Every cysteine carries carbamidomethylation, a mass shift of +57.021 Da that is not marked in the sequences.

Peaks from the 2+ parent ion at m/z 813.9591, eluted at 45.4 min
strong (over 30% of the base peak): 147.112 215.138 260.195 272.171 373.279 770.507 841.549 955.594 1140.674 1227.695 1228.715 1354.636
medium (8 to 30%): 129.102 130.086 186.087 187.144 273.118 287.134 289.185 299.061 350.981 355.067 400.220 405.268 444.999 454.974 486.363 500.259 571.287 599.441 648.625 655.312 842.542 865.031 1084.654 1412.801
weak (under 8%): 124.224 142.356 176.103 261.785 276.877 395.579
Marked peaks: {"y1 +K": 147.112, "y2 +L": 260.195, "y3 +I": 373.279, "y4 +I": 486.363, "y5 +L": 599.441, "y7 +GN": 770.507, "y8 +A": 841.549, "y9 +N": 955.594, "y11 +GQ": 1140.674, "y12 +S": 1227.695, "y14 +GQ": 1412.801, "b2 +LT": 215.138, "b4 +GQ": 400.220, "y1-H2O": 129.102, "y1-NH3": 130.086, "b7-NH3": 655.312, "a2": 187.144, "int GQ": 186.087, "int GQS": 273.118, "int TGQ": 287.134}
Top candidate: LTGQSGQNAGNLIILK (99%)
Modified residues: none | Precursor error: -3.9 ppm | Intensity explained: 62% | Cleavages seen: 11 of 15

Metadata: In terms of species, the sample is from Homo sapiens. The data were collected using HCD fragmentation.